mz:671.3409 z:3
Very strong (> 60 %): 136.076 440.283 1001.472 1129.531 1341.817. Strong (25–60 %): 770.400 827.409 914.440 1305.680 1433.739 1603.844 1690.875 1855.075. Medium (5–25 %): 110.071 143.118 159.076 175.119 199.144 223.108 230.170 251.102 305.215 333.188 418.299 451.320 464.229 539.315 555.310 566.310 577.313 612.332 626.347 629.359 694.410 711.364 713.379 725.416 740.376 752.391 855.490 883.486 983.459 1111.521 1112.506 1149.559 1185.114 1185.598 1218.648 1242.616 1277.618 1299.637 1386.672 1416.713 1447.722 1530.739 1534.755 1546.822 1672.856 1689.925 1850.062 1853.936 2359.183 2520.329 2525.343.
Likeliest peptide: (tmtpro)-SAYSGLQSSSYLMSAR
Match probability: 0.98
Modifications: a TMTpro tag on the N-terminus | Formula: C80[13C]7H139N21[15N]2O29S | Theoretical neutral mass: 2011.0005 Da | Cleavages seen: 12 of 15 | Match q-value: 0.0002 | Protein's organism: Rattus norvegicus | Order not shown by the fragments: S1-Y3, S14-A15
Assignments:
136.076,imm. Y
159.076,SA internal
175.119,y1
223.108,YS-CO internal
251.102,YS internal
305.215,tag ion
333.188,y3
464.229,y4
577.313,y5
626.347,b3
713.379,b4
740.376,y6
752.391,b5-H2O
770.400,b5
827.409,y7
855.490,a6
883.486,b6
914.440,y8
983.459,y9-H2O
1001.472,y9
1111.521,y10-H2O
1112.506,y10-NH3
1129.531,y10
1185.598,b9
1242.616,y11
1299.637,y12
1386.672,y13

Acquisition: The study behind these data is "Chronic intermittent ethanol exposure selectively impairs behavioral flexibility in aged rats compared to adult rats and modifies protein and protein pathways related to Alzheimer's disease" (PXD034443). Material from Rattus norvegicus was analysed. The sample: material: hippocampus; time: young adult (8 weeks old at start); tmt mix: ethanol gavage and water gavage rats; fraction: 10. The proteins underwent trypsin digestion. Tandem mass spectra were obtained on Q Exactive HF.